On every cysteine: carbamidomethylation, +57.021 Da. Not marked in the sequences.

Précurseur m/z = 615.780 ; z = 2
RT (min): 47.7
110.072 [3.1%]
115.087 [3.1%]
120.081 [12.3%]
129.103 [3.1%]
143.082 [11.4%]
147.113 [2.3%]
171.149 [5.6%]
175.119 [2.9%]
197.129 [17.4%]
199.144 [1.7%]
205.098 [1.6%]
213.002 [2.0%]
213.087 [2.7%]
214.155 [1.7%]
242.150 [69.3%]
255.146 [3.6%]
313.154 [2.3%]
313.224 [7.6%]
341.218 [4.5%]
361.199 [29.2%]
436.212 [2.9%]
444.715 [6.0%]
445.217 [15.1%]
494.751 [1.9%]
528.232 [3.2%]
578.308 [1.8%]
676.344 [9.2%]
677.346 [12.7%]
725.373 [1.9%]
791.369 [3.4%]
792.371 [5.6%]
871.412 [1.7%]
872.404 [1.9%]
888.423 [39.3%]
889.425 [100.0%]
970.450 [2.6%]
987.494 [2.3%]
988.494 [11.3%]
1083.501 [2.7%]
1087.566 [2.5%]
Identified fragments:
y2 +HV: 255.146
y5 +SHV: 578.308
y6 +F: 725.373
b2 +FG: 205.098
H immonium: 110.072
F immonium: 120.081
Peptide candidates: {"FGDDAFSHVHV": "leaning"}

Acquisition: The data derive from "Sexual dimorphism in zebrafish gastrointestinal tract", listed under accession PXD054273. Organism of origin: Danio rerio. Digestion enzyme: trypsin. The spectra come from Q Exactive HF, and fragmentation was by HCD.